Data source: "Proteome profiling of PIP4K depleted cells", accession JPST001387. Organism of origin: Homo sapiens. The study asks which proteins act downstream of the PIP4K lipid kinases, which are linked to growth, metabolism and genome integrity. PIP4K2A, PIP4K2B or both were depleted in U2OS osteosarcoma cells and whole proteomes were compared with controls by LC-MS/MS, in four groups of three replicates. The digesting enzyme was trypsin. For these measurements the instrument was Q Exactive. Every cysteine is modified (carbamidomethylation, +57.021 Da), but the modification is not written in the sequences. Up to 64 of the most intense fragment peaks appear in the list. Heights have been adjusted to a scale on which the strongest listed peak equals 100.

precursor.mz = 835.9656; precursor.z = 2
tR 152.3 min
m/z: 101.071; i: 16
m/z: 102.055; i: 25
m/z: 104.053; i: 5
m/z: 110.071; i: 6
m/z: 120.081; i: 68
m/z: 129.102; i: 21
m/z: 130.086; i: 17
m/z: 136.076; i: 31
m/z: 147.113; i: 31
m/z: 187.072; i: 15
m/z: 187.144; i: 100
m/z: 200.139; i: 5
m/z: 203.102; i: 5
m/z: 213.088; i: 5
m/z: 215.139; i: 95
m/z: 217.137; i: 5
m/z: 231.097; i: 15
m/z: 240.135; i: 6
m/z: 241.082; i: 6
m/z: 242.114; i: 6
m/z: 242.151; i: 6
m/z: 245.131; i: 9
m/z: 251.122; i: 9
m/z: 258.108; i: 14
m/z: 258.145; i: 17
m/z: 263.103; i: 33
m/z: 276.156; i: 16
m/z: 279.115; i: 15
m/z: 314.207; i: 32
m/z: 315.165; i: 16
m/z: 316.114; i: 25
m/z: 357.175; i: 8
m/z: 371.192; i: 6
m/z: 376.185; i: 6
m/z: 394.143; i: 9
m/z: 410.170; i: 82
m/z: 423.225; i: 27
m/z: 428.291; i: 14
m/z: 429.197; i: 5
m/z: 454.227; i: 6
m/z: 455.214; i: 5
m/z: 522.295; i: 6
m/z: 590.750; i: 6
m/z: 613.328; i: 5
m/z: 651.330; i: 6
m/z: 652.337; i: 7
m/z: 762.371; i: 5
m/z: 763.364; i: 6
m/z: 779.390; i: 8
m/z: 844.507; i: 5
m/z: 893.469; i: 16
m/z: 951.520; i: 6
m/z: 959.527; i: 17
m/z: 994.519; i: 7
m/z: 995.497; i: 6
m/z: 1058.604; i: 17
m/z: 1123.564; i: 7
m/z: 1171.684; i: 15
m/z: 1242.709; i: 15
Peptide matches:
1) ADELALVDVLEDKLK, 50%
2) ADELALVDVIEDKLK, 50%
I/L variants: identical fragment masses.
Observed mass: 1669.917 Da
Peaks accounted for, assuming the first: 147.113 y1, 102.055 E immonium, 316.114 b3, 129.102 y1-18, 130.086 y1-17, 1058.604 y9, 959.527 y8, 187.072 b2, 1171.684 y10, 1242.709 y11, 844.507 y7, 429.197 b4, 613.328 b6